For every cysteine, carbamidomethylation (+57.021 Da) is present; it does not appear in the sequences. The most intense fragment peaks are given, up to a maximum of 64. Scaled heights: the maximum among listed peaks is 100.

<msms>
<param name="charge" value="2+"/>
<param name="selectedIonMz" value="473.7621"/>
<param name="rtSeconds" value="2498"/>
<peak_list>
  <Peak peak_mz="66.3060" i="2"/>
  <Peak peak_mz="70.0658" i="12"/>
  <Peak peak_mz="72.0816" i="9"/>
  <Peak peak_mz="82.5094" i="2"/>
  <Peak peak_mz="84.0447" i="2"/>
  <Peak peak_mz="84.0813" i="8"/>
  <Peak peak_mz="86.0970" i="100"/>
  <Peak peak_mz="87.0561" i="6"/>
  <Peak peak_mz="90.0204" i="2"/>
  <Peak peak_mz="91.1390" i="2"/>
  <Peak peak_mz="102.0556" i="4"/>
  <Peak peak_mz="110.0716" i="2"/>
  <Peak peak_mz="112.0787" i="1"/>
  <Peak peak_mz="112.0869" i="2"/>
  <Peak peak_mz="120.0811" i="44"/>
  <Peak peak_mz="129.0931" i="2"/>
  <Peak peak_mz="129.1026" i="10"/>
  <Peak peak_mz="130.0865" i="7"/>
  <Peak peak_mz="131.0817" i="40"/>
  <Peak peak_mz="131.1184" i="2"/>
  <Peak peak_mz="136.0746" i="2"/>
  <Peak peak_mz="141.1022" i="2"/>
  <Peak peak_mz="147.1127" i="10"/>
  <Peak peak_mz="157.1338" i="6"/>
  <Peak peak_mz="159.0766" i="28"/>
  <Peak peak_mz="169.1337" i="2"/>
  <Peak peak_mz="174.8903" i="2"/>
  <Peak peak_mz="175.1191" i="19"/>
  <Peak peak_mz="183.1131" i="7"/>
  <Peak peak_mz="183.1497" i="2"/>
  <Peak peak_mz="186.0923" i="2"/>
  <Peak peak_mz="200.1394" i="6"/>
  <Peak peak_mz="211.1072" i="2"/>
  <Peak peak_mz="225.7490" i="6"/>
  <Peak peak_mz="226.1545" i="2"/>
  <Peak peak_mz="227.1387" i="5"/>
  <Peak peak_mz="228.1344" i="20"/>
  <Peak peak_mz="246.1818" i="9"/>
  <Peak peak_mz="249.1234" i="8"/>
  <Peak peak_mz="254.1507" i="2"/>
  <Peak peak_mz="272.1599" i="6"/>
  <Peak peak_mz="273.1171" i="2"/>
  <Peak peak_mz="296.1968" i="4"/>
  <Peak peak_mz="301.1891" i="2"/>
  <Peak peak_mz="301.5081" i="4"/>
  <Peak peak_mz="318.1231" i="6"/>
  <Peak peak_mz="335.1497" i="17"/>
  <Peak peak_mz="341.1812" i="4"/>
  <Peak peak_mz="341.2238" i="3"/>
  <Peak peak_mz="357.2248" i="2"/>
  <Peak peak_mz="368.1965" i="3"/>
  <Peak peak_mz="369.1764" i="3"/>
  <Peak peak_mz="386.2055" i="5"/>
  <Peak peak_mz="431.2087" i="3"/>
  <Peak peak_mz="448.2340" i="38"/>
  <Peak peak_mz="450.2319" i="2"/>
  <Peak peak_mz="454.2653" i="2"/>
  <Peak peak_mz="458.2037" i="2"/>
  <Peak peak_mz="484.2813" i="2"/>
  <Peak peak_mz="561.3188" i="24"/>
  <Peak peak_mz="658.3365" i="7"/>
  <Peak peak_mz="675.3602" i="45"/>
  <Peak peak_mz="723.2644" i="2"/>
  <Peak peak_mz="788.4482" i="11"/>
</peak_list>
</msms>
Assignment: SALNILCR
Confidence: 90%
Other contenders: SALNLLCR (5%)
Calculated monoisotopic mass: 945.5066 Da
Mass error: +3.2 ppm
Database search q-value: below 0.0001
Residues the ladder does not order: S1-A2
Peak labels under the best match: 86.0970 = imm L/I; 87.0561 = imm N; 112.0869 = imm R-NH3; 131.0817 = a2; 159.0766 = b2; 175.1191 = y1; 200.1394 = internal LN-CO; 228.1344 = internal LN; 254.1507 = b3-H2O; 272.1599 = b3; 318.1231 = y2-NH3; 335.1497 = y2; 368.1965 = b4-H2O; 369.1764 = b4-NH3; 386.2055 = b4; 431.2087 = y3-NH3; 448.2340 = y3; 561.3188 = y4; 658.3365 = y5-NH3; 675.3602 = y5; 788.4482 = y6

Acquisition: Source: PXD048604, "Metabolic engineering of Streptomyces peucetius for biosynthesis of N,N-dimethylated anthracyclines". The sample was prepared from Streptomyces peucetius subsp. caesius. Digested with trypsin. Spectra were acquired by HCD fragmentation; the instrument was Q Exactive HF.